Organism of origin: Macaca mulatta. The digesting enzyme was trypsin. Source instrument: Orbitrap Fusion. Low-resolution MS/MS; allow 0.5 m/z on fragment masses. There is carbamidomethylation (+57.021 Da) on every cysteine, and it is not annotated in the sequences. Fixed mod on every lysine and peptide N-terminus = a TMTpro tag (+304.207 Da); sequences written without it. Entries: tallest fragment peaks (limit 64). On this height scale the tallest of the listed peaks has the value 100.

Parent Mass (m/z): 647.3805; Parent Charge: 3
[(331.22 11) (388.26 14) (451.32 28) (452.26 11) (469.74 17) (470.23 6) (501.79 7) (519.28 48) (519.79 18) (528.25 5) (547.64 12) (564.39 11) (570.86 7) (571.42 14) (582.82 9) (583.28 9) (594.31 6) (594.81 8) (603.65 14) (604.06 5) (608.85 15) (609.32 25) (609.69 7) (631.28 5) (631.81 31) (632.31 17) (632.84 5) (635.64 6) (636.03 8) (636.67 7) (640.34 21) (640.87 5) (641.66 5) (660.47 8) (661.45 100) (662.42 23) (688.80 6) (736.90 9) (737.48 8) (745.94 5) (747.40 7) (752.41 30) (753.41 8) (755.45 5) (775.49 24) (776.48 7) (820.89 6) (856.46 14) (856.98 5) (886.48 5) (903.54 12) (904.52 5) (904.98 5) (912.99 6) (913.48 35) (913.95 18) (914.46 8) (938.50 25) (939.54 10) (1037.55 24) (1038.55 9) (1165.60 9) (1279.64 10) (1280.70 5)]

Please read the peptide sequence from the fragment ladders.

The precursor m/z of 647.3805 at charge 3+ translates to a neutral mass of 1939.120 Da.

From a start of water plus a proton (19.018), the y ions read from the C-terminal end:
y1 451.32: +432.30 = K(+304.21)
y2 564.39: +113.07 = L/I
y3 661.45: +97.06 = P
y4 775.49: +114.04 = N
y5 903.54: +128.05 = Q
Final y -> MH+: 1036.59 = a gap that this step does not resolve

b ladder as read from the N-terminus, with a proton (1.007) as the base:
b ion 752.41: +751.40 = a gap that this step does not resolve
b ion 938.50: +186.09 = W
b ion 1037.55: +99.05 = V
b ion 1165.60: +128.05 = Q
b ion 1279.64: +114.04 = N
Delta mass, final b ion to full peptide (MH+ minus water): 642.48 = a gap that this step does not resolve

What the steps support is {751.40}WVQNPLK; they leave the rest open. L is written for L/I.

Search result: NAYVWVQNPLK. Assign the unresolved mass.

751.40 = [TMTpro]-NAYV (calculated 751.419)
Whole peptide: calculated 1939.118 Da, measured 1939.120.

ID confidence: 99%
Assignments:
661.45 → y3
519.28 → b6²⁺
631.81 → b8-H2O²⁺
752.41 → b4
451.32 → y1
938.50 → b5
1037.55 → b6
775.49 → y4
662.42 → y3 iso1
640.34 → b8²⁺
469.74 → b5²⁺
388.26 → y4²⁺
903.54 → y5
331.22 → y3²⁺
564.39 → y2
1279.64 → b8
939.54 → b5 iso1
1038.55 → b6 iso1
583.28 → b7²⁺
1165.60 → b7
753.41 → b4 iso1
594.81 → y7²⁺
776.48 → y4 iso1
501.79 → y6²⁺
688.80 → b9²⁺
886.48 → y5-NH3
904.52 → y5 iso1
1280.70 → b8 iso1